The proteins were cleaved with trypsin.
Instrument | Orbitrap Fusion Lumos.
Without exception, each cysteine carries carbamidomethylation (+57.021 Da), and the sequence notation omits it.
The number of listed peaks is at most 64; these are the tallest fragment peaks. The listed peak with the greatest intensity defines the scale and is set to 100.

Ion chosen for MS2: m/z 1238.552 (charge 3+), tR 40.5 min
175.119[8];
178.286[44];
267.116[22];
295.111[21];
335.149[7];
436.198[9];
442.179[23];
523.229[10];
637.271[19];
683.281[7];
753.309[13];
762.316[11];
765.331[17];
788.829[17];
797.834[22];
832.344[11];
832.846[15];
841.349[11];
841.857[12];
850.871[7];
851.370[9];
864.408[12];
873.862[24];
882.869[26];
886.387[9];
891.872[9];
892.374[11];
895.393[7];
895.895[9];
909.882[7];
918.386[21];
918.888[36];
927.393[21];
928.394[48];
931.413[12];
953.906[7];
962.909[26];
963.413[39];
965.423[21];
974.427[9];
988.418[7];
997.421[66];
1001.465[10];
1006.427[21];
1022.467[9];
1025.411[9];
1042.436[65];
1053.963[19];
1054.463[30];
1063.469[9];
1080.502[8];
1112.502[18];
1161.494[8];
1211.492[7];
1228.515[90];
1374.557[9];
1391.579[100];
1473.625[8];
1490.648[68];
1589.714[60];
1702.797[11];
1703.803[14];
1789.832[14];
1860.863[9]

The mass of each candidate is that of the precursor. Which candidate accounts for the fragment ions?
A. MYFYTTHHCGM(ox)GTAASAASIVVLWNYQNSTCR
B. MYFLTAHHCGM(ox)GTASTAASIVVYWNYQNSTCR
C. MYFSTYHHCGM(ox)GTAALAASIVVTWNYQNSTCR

The peptide is MYFLTAHHCGM(ox)GTASTAASIVVYWNYQNSTCR (B).

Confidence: confident, 99%
Peak labels: 175.119 is y1 | 267.116 is a2 | 295.111 is b2 | 335.149 is y2 | 436.198 is y3 | 442.179 is b3 | 523.229 is y4 | 637.271 is y5 | 683.281 is b11(2+) | 753.309 is b13-18(2+) | 762.316 is b13(2+) | 765.331 is y6 | 788.829 is b14-18(2+) | 797.834 is b14(2+) | 832.344 is b15-18(2+) | 832.846 is b15-18(2+) M+1 | 841.349 is b15(2+) | 841.857 is b15(2+) M+1 | 864.408 is b7 | 882.869 is b16-18(2+) | 891.872 is b16(2+) | 892.374 is b16(2+) M+1 | 918.386 is b17-18(2+) | 918.888 is b17-18(2+) M+1 | 927.393 is b17(2+) | 928.394 is y7 | 953.906 is b18-18(2+) | 962.909 is b18(2+) | 963.413 is b18(2+) M+1 | 997.421 is b19-18(2+) | 1001.465 is b8 | 1006.427 is b19(2+) | 1025.411 is y8-17 | 1042.436 is y8 | 1053.963 is b20-18(2+) | 1054.463 is b20-18(2+) M+1 | 1112.502 is b21(2+) | 1161.494 is b9 | 1211.492 is y9-17 | 1228.515 is y9 | 1374.557 is y10-17 | 1391.579 is y10 | 1473.625 is y11-17 | 1490.648 is y11 | 1589.714 is y12 | 1702.797 is y13 | 1703.803 is y13 M+1 | 1789.832 is y14 | 1860.863 is y15